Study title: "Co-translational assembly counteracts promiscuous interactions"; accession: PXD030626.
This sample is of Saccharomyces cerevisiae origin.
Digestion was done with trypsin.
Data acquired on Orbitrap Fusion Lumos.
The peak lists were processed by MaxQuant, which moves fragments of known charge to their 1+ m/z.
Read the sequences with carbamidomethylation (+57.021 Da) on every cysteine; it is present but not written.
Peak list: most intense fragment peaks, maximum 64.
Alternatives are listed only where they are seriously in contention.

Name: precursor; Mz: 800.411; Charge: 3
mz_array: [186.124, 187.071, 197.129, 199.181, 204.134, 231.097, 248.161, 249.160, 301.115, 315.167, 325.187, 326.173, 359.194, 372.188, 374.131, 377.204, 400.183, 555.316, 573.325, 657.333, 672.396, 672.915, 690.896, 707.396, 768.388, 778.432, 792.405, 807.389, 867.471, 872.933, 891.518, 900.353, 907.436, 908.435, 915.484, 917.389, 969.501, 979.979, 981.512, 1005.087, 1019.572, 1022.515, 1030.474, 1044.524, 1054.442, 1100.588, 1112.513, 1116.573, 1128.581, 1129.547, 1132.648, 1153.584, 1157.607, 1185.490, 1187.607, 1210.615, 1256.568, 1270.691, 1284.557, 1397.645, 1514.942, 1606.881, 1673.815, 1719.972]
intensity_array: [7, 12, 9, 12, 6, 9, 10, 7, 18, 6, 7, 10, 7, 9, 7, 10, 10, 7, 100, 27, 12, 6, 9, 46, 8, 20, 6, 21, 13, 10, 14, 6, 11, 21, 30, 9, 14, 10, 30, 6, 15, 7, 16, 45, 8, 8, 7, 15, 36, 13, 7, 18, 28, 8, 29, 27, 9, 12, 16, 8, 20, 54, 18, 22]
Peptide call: GENVDSSDLLVLLEDQVPVETK, probability 99%
Formula: C103H171N25O40 | Calculated monoisotopic mass: 2398.2115 Da | Bond coverage: 13 of 21 | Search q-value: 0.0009 | Source protein: Pyruvate carboxylase 1 (PYC1, P11154) | Position in protein: 1156-1177 | Organism: Saccharomyces cerevisiae | Observed mass: 2398.211 Da | Specificity: one end was not made by the enzyme
Identified fragments:
187.071 → b2
248.161 → y2
301.115 → b3
325.187 → int QVP
326.173 → int PVE
359.194 → y3-18
372.188 → a4
377.204 → y3
400.183 → b4
555.316 → y5-18
573.325 → y5
672.396 → y6
900.353 → b9-17
915.484 → y8
917.389 → b9
1030.474 → b10
1044.524 → y9
1112.513 → b11-17
1129.547 → b11
1157.607 → y10
1270.691 → y11